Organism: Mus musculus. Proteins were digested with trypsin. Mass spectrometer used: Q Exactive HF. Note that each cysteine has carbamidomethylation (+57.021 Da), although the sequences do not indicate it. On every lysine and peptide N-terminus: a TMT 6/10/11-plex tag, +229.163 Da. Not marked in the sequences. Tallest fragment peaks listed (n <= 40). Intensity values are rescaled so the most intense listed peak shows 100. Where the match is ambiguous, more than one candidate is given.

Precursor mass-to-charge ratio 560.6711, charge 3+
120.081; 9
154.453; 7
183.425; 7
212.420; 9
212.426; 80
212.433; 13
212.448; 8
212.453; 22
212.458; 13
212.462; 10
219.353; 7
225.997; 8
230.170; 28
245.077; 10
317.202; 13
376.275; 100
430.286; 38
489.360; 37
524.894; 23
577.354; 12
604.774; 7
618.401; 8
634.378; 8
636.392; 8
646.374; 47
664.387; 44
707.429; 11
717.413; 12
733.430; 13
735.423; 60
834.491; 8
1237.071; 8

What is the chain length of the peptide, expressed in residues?
It contains 11 residues.

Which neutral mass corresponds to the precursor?
(m/z − 1.00728) × 3 = 1678.991 Da.

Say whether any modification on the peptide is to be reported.
No modification to report.

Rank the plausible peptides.
#1 SIFSAVLDELK, probability 99%

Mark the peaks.
376.275: y1, 489.360: y2, 618.401: y3, 733.430: y4, 317.202: b1, 430.286: b2, 577.354: b3, 664.387: b4, 735.423: b5, 834.491: b6, 646.374: b4-H2O, 717.413: b5-H2O, 636.392: a4, 707.429: a5, 245.077: int(DE), 120.081: Imm-F, 230.170: tag ion

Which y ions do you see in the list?
y1, y2, y3 and y4.

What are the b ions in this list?
b1, b2, b3, b4, b5 and b6.

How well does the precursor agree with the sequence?
The theoretical m/z is 560.6710, which gives an error of +0.2 ppm.

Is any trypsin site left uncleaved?
Zero missed sites.